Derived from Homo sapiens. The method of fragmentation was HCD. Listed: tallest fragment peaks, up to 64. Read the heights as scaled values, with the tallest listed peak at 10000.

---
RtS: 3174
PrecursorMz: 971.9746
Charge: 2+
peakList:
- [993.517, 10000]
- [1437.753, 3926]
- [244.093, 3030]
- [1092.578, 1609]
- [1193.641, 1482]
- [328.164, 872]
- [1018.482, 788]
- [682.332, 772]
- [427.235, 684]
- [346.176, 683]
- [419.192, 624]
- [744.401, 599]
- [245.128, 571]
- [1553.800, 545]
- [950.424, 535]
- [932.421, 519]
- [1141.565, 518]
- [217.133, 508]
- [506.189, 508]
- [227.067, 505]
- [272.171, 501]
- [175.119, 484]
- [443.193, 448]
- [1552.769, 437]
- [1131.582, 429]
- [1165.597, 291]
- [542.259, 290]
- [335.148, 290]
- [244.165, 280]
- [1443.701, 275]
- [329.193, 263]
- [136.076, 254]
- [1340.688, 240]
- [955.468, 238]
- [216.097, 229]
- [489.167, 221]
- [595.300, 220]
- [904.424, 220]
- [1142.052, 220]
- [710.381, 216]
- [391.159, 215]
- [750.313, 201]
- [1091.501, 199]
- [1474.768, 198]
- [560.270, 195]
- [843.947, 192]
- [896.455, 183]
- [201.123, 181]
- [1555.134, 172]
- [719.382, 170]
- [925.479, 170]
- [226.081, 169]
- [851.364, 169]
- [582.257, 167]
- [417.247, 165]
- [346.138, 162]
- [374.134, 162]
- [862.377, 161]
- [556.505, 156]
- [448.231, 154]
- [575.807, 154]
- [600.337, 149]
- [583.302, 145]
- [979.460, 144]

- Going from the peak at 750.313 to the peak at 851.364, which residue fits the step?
  They sit 101.051 apart, and that matches threonine (T) (residue mass 101.048).

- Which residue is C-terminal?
  R, arginine.

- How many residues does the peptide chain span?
  The peptide is 16 residues long.

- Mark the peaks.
  y(1) = 175.12 | y(2) = 335.15 | y(3) = 448.23 | y(4) = 595.30 | y(5) = 682.33 | y(7) = 896.46 | y(8) = 993.52 | y(9) = 1092.58 | y(10) = 1193.64 | y(11) = 1340.69 | y(12) = 1437.75 | y(12)++ = 719.38 | y(13) = 1552.77 | b(2) = 244.09 | b(3) = 391.16 | b(4) = 506.19 | b(6) = 750.31 | b(7) = 851.36 | b(8) = 950.42 | y(12)-H2O++ = 710.38 | b(2)-H2O = 226.08 | b(2)-NH3 = 227.07 | b(3)-NH3 = 374.13 | b(4)-NH3 = 489.17 | b(8)-H2O = 932.42 | a(2) = 216.10 | internal TV = 201.12 | internal PF-CO = 217.13 | internal PF = 245.13 | internal PFT-H2O = 328.16 | internal PFT = 346.18

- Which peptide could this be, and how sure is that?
  1. DQFDPFTVPTISFIC(cam)R | 99%

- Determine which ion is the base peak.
  m/z 993.517: y(8), the last 8 residues (PTISFICR), charge 1+.

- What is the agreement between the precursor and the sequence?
  From the calculated m/z, 971.9720, an error of +2.7 ppm follows.

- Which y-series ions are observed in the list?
  y1, y2, y3, y4, y5, y7, y8, y9, y10, y11, y12 and y13.